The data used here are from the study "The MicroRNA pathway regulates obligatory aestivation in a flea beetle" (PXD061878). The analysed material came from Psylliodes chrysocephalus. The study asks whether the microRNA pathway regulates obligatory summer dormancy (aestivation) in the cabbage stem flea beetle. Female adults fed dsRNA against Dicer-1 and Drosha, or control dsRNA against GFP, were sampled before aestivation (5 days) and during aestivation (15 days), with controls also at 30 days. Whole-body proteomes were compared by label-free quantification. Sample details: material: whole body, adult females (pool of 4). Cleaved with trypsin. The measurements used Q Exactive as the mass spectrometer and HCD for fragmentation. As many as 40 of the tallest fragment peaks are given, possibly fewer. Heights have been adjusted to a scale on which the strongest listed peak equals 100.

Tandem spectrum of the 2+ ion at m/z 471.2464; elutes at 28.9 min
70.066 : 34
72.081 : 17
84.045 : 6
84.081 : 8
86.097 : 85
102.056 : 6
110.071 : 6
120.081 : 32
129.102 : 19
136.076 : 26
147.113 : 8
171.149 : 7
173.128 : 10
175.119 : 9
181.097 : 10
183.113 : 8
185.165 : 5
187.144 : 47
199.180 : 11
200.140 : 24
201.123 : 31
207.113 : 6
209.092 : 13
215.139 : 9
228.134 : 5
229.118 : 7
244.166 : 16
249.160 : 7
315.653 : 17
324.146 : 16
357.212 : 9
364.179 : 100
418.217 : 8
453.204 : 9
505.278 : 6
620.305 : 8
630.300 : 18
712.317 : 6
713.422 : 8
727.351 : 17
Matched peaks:
175.119,y1 +R
418.217,y3 +WG
630.300,y5 +PD
315.653,y5 2+
727.351,y6 +P
364.179,y6 2+
215.139,b2 +TL
187.144,a2
70.066,P immonium
86.097,L/I immonium
Best candidate: TLPPDWGR
How sure: fairly confident
Other candidates: none found
Modifications: none
Elemental formula: C43H64N12O12
Calculated mass: 940.4767 Da
Precursor mass error: +1.7 ppm
Matched intensity: 50%
Bond coverage: 4 of 7
Protein match: Lysosomal Pro-X carboxypeptidase (PSYICH_LOCUS4992, A0A9P0CNG3)
Organism: Psylliodes chrysocephalus
Order not fixed by the main ion series: T1-L2, P4-D5, W6-G7